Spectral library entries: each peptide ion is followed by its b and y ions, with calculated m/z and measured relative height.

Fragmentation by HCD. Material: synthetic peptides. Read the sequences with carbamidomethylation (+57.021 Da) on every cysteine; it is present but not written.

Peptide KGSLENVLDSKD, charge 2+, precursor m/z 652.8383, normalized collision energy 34
• 134.04=91 y_1
• 186.12=227 b_2
• 262.14=818 y_2
• 273.16=91 b_3
• 349.17=999 y_3
• 386.24=182 b_4
• 464.20=409 y_4
• 515.28=272 b_5
• 577.28=318 y_5
• 629.33=318 b_6
• 676.35=91 y_6
• 728.39=636 b_7
• 790.39=136 y_7
• 841.48=318 b_8
• 919.44=91 y_8
• 956.50=772 b_9
• 1043.54=227 b_10
• 1119.55=45 y_10
• 1176.57=136 y_11

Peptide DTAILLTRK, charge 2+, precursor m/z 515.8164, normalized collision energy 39
• 147.11=180 y_1
• 217.08=210 b_2
• 288.12=260 b_3
• 303.21=40 y_2
• 315.72=60 y_5^2+
• 372.26=50 y_6^2+
• 401.20=110 b_4
• 404.26=190 y_3
• 407.78=40 y_7^2+
• 458.30=20 y_8^2+
• 514.29=20 b_5
• 517.35=539 y_4
• 630.43=999 y_5
• 743.51=390 y_6
• 814.55=280 y_7

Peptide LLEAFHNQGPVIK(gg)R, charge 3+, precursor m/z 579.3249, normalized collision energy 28
• 175.12=160 y_1
• 227.18=220 b_2
• 356.22=30 b_3
• 363.73=80 y_5^2+
• 417.26=50 y_2
• 505.76=40 b_9^2+
• 530.34=110 y_3
• 581.83=140 y_9^2+
• 629.41=50 y_4
• 655.36=130 y_10^2+
• 690.88=280 y_11^2+
• 726.46=160 y_5
• 755.40=999 y_12^2+
• 783.48=160 y_6
• 811.94=460 y_13^2+
• 1010.51=70 b_9
• 1025.59=110 y_8

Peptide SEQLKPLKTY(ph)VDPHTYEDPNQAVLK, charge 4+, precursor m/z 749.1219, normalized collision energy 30
• 147.11=50 y_1
• 217.08=130 b_2
• 260.20=100 y_2
• 345.14=210 b_3
• 359.27=30 y_3
• 385.23=20 y_7^2+
• 430.30=20 y_4
• 458.22=110 b_4
• 513.30=20 b_9^2+
• 558.36=10 y_5
• 572.95=20 b_14^3+
• 586.32=20 b_5
• 606.63=30 b_15^3+
• 634.82=70 b_10^2+
• 639.32=10 y_11^2+
• 684.35=40 b_11^2+
• 704.00=20 b_17^3+
• 707.85=80 y_12^2+
• 733.34=70 y_18^3+
• 741.87=999 b_12^2+
• 756.38=979 y_13^2+
• 769.46=260 y_7
• 774.69=10 b_19^3+
• 796.46=30 b_7
• 803.39=30 y_20^3+
• 812.71=30 b_20^3+
• 846.09=20 y_21^3+
• 855.40=20 b_21^3+
• 858.92=20 b_14^2+
• 879.07=10 b_22^3+
• 883.78=20 y_22^3+
• 884.48=80 y_8
• 924.55=20 b_8
• 926.47=20 y_23^3+
• 1013.53=60 y_9
• 1035.46=10 y_17^2+
• 1113.01=20 b_18^2+
• 1176.59=60 y_10
• 1218.56=10 b_20^2+
• 1277.64=80 y_11

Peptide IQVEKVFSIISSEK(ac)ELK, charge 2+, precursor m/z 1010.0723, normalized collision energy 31
• 147.11=120 y_1
• 242.15=949 b_2
• 260.20=100 y_2
• 341.22=420 b_3
• 470.26=240 b_4
• 559.34=240 y_4
• 598.36=100 b_5
• 688.39=80 y_5
• 697.42=430 b_6
• 775.42=130 y_6
• 844.49=70 b_7
• 862.45=380 y_7
• 975.54=390 y_8
• 1088.62=140 y_9
• 1175.65=509 y_10
• 1322.72=999 y_11
• 1421.79=569 y_12
• 1549.88=100 y_13
• 1678.93=90 y_14

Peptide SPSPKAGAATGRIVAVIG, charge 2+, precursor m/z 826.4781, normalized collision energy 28
• 185.09=187 b_2
• 189.12=62 y_2
• 568.31=187 b_6
• 647.37=187 b_14^2+
• 682.89=375 b_15^2+
• 690.92=562 y_15^2+
• 732.42=999 b_16^2+
• 734.44=250 y_16^2+
• 788.96=687 b_17^2+
• 885.55=125 y_9
• 956.59=125 y_10
• 1027.63=62 y_11
• 1084.65=437 y_12
• 1155.68=437 y_13
• 1283.78=62 y_14
• 1380.83=125 y_15
• 1467.86=125 y_16